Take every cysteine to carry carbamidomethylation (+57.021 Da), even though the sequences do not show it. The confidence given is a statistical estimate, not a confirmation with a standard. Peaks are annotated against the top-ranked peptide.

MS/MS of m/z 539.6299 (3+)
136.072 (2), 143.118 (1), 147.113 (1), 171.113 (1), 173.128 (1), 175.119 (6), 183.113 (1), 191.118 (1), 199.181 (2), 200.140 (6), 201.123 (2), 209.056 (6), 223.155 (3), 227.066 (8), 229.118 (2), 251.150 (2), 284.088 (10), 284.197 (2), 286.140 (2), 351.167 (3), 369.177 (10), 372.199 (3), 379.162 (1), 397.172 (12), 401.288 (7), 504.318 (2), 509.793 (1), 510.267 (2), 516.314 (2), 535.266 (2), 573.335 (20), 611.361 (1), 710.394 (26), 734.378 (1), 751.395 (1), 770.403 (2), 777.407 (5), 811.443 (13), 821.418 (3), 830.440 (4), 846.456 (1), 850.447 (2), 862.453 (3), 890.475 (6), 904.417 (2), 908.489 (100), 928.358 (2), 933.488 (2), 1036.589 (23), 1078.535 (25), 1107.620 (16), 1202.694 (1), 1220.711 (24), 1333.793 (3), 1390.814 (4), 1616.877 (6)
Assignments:
175.12,y_1 +R
401.29,y_3 +II
516.31,y_4 +D
573.34,y_5 +G
710.39,y_6 +H
811.44,y_7 +T
908.49,y_8 +P
1036.59,y_9 +K
1107.62,y_10 +A
1220.71,y_11 +L
1333.79,y_12 +L
1390.81,y_13 +G
227.07,b_2 +EN[Ammonia-loss]
284.09,b_3 +G
397.17,b_4 +L
509.79,y_9-18(2+)
1202.69,y_11-18
209.06,b_2-18
379.16,b_4-18
369.18,a_4
1616.88,parent
143.12,internal GL-28
171.11,internal GL
200.14,internal AK
201.12,internal DI-28
229.12,internal DI
284.20,internal GLL
286.14,internal GDI
Candidate peptides:
* EN[Ammonia-loss]GLLAKPTHGDIIR (0.75)
* anything else (0.25)

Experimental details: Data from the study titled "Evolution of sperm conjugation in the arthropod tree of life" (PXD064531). Proteolysis: trypsin. Measured on Orbitrap Fusion Lumos.